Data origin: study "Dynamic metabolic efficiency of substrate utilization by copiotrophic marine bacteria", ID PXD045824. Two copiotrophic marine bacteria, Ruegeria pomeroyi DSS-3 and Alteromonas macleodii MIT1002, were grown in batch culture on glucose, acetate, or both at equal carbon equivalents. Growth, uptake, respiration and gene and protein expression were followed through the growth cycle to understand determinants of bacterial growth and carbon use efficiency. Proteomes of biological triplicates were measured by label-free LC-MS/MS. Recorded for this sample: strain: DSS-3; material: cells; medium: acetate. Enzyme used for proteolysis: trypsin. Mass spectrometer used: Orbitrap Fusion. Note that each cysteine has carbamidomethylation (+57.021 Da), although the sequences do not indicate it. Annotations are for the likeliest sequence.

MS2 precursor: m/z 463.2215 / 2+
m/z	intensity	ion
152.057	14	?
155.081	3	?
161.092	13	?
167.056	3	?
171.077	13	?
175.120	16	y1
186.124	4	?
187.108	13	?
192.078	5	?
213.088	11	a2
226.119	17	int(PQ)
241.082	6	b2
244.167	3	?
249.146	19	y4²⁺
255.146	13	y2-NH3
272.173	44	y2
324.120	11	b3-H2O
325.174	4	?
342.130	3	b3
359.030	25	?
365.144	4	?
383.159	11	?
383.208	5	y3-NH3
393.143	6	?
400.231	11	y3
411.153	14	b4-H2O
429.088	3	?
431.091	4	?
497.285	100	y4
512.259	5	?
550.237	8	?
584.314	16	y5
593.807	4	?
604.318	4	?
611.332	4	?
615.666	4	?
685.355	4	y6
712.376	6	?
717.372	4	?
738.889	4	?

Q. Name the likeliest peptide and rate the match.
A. [-17.0265]-QETSPQPR (confidence 99%)

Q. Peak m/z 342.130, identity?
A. It is b3 at m/z 342.130: the first 3 residues (QET), charge 1+.

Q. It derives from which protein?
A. Sulfite reductase (SPO2633, Q5LQ63, Ruegeria pomeroyi), residues 96 to 103.

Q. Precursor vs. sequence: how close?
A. -1.8 ppm, based on a calculated m/z of 463.2223.

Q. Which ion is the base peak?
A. m/z 497.285 represents y4, namely the last 4 residues (PQPR), charge 1+.